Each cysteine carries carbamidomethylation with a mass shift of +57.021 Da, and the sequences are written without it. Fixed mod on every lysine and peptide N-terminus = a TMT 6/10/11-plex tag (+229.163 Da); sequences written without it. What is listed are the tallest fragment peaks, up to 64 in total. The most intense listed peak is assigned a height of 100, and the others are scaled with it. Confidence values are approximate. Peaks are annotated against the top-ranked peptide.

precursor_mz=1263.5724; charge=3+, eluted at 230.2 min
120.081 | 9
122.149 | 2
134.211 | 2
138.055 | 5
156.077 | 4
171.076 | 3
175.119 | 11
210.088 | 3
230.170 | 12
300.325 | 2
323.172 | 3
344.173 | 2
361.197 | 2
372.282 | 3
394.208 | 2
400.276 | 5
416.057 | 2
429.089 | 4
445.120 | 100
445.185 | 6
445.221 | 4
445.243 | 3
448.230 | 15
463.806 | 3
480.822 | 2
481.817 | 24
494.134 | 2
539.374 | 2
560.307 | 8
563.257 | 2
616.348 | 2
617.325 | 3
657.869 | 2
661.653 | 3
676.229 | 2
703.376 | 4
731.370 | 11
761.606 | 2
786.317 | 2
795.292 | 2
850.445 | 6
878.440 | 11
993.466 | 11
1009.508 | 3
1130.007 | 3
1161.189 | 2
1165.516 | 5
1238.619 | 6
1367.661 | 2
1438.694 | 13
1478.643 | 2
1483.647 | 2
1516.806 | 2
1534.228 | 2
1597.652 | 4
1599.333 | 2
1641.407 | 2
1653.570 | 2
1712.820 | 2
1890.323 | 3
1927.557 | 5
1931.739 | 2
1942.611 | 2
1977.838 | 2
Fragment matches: 120.081 [Imm-F], 175.119 [y1], 230.170 [whole tag], 344.173 [y2-NH3], 361.197 [y2], 372.282 [a2], 400.276 [b2], 445.185 [int(LCGN)], 448.230 [y3], 560.307 [b3], 563.257 [y4], 617.325 [b4], 703.376 [a5], 731.370 [b5], 850.445 [a6], 878.440 [b6], 993.466 [b7], 1009.508 [y8], 1165.516 [b9], 1238.619 [y11], 1367.661 [y12], 1438.694 [y13], 1597.652 [b13]
Likeliest peptide: GLCGNFN[Deamidated]GDTTDDFTTSM[Oxidation]GIAEGTASLFVDSWR, probability 99%
Molecular formula: C159[13C]4H243N40[15N]O59S2
Monoisotopic mass: 3787.6821 Da
Mass error: +3.5 ppm
Explained intensity: 40%
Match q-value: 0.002
Source protein: Mucin-6 (MUC6, Q6W4X9)
Protein positions: 531-563
Organism: Homo sapiens
Measured neutral mass: 3787.695 Da

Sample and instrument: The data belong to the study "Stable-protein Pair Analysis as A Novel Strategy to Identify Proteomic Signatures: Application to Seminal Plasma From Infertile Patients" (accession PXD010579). Sampled organism(s): Homo sapiens. Experimental condition: material: seminal plasma. Digestion enzyme: trypsin. Recorded with HCD fragmentation (instrument: LTQ Orbitrap Velos).